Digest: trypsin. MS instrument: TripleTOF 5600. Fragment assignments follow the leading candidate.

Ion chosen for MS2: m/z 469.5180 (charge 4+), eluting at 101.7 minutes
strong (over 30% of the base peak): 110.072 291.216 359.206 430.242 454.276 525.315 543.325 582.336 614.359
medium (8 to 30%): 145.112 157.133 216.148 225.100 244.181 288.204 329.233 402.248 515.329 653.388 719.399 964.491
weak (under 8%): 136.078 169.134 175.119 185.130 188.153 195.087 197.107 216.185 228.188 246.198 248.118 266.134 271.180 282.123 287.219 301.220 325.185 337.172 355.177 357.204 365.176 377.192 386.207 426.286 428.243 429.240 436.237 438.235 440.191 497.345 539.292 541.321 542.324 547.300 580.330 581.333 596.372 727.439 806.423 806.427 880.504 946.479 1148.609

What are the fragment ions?
291.216 is y1 +K(itraq4), 454.276 is y2 +Y, 525.315 is y3 +A, 582.336 is y4 +G, 719.399 is y5 +H, 806.427 is y6 +S, 964.491 is y8 +GT, 539.292 is y9++ +I, 1148.609 is y10 +A, 244.181 is b1 +(itraq4)-V, 359.206 is b2 +D, 430.242 is b3 +A, 543.325 is b4 +L, 614.359 is b5 +A, 727.439 is b6 +I, 946.479 is y8-H2O, 216.185 is a1, 402.248 is a3, 515.329 is a4, 157.133 is internal AL-CO, 185.130 is internal AL, 195.087 is internal HG, 225.100 is internal SH, 110.072 is imm(H), 136.078 is imm(Y)

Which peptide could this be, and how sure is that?
#1 (itraq4)-VDALAIAIGTSHGAYK(itraq4) (confidence 0.99)

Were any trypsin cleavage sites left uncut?
Count: 0.